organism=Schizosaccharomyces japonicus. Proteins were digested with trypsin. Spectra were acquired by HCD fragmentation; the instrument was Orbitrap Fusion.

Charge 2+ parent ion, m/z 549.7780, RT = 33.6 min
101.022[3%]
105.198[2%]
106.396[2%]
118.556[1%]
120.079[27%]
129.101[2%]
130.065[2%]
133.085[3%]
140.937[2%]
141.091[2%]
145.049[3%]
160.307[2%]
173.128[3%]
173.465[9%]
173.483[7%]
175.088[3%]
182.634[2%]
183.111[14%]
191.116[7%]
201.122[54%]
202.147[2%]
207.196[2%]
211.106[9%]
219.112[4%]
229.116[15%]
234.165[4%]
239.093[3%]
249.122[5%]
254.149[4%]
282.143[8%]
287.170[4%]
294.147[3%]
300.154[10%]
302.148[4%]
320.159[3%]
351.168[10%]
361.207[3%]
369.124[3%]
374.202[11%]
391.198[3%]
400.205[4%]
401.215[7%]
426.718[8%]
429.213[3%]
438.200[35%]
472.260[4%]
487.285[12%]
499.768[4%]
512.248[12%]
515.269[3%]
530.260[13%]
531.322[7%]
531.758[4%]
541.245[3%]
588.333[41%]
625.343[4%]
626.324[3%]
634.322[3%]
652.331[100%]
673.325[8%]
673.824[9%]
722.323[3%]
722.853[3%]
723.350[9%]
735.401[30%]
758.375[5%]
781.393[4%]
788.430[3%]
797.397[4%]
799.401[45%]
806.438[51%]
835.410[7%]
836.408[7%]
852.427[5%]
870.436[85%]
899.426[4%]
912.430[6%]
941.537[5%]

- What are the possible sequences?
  {"EVAFTLSGM[Oxidation]K": "confident"}

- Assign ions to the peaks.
  120.079 immonium F, 129.101 y1-H2O, 191.116 internal AF-CO, 201.122 a2, 211.106 b2-H2O, 219.112 internal AF, 229.116 b2, 249.122 internal FT, 282.143 b3-H2O, 287.170 y3-CH4SO, 294.147 y2, 300.154 b3, 302.148 internal AFT-H2O, 320.159 internal AFT, 351.168 y3, 374.202 y4-CH4SO, 391.198 y7-H2O 2+, 400.205 y7 2+, 426.718 y8-H2O 2+, 429.213 b4-H2O, 438.200 y4, 487.285 y5-CH4SO, 530.260 b5-H2O, 588.333 y6-CH4SO, 634.322 y6-H2O, 652.331 y6, 735.401 y7-CH4SO, 781.393 y7-H2O, 799.401 y7, 806.438 y8-CH4SO, 852.427 y8-H2O, 870.436 y8

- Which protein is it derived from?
  60S ribosomal protein L17 (rpl17b, B6JX14), residues 31 to 40.

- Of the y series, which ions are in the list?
  y2, y3, y4, y6, y7 and y8.